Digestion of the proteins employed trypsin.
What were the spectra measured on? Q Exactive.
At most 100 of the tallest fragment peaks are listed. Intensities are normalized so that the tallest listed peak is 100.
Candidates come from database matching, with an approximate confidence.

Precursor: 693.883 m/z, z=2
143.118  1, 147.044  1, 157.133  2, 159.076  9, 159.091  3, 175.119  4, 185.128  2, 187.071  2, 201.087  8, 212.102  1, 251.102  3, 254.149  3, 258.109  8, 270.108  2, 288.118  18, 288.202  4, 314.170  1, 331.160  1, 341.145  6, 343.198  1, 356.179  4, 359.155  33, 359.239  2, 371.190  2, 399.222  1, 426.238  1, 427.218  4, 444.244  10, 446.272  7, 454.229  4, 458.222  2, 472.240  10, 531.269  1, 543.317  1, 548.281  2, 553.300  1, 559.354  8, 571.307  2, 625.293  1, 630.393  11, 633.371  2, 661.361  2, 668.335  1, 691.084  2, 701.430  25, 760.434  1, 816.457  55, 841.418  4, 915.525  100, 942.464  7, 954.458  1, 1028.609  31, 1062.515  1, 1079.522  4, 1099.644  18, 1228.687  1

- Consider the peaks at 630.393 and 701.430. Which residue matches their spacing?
  Between the peaks lies a gap of 71.037, matching alanine (A), for which the residue mass is 71.037.

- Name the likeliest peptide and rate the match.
  #1 TGEAIVDAALSALR: 0.99

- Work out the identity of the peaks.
  175.119 is y1, 288.202 is y2, 359.239 is y3, 446.272 is y4, 559.354 is y5, 630.393 is y6, 701.430 is y7, 816.457 is y8, 915.525 is y9, 1028.609 is y10, 1099.644 is y11, 1228.687 is y12, 159.076 is b2, 288.118 is b3, 359.155 is b4, 472.240 is b5, 571.307 is b6, 270.108 is b3-H2O, 341.145 is b4-H2O, 454.229 is b5-H2O, 553.300 is b6-H2O, 331.160 is a4, 444.244 is a5, 543.317 is a6, 157.133 is internal-AI-CO, 185.128 is internal-AI, 187.071 is internal-GE, 201.087 is internal-EA, 258.109 is internal-GEA, 314.170 is internal-EAI, 343.198 is internal-AALS, 371.190 is internal-GEAI, 399.222 is internal-AIVD

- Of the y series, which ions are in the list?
  y1, y2, y3, y4, y5, y6, y7, y8, y9, y10, y11 and y12.

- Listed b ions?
  b2, b3, b4, b5 and b6.

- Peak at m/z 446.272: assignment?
  Peak m/z 446.272 -> y4: the last 4 residues (SALR), charge 1+.